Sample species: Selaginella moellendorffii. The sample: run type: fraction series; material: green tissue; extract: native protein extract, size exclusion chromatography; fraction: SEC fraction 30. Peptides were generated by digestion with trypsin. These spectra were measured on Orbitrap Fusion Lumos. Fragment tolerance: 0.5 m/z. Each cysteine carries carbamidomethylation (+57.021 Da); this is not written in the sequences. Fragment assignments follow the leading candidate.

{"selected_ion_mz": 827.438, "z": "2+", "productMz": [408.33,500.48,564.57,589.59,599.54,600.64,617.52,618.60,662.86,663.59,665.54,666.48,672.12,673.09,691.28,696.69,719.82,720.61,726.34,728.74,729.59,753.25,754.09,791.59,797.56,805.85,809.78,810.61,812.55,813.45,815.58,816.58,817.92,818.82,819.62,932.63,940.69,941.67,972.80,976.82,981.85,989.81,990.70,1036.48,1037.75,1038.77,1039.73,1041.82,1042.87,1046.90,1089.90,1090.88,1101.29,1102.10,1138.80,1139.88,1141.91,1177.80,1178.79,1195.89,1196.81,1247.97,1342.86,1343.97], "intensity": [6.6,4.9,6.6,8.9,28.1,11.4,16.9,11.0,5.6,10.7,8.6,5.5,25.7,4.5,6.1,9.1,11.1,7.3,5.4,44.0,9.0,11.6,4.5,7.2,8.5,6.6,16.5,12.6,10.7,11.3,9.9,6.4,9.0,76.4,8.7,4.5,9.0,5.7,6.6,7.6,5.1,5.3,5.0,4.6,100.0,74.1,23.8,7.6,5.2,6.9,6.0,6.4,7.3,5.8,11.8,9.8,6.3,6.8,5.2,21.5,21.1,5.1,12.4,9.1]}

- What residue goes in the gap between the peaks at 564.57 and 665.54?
  The gap amounts to 100.97; the matching residue is threonine (T) at residue mass 101.05.

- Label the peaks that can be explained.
  408.33 -> y(3)+ | 564.57 -> y(5)+ | 665.54 -> y(6)+ | 812.55 -> y(7)+ | 940.69 -> y(9)+ | 1037.75 -> y(10)+ | 1138.80 -> y(11)+ | 1195.89 -> y(12)+ | 1342.86 -> y(13)+ | 672.12 -> y(13)++ | 728.74 -> y(14)++ | 617.52 -> b(6)+ | 989.81 -> b(10)+ | 1090.88 -> b(11)+ | 1177.80 -> y(12)-H2O+ | 599.54 -> b(6)-H2O+ | 696.69 -> b(7)-H2O+ | 589.59 -> a(6)+ | 818.82 -> parent-H2O++ | 600.64 -> b(6)-H2O+ isotope | 941.67 -> y(9)+ isotope | 1038.77 -> y(10)+ isotope | 1139.88 -> y(11)+ isotope | 1343.97 -> y(13)+ isotope

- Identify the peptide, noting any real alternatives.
  VVIFGTPGAFTGVCTK
Match confidence: firm

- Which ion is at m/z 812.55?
  At m/z 812.55 the ion is y(7)+, which denotes the last 7 residues (FTGVCTK), charge 1+.

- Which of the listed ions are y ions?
  y3, y5, y6, y7, y9, y10, y11, y12, y13 and y14.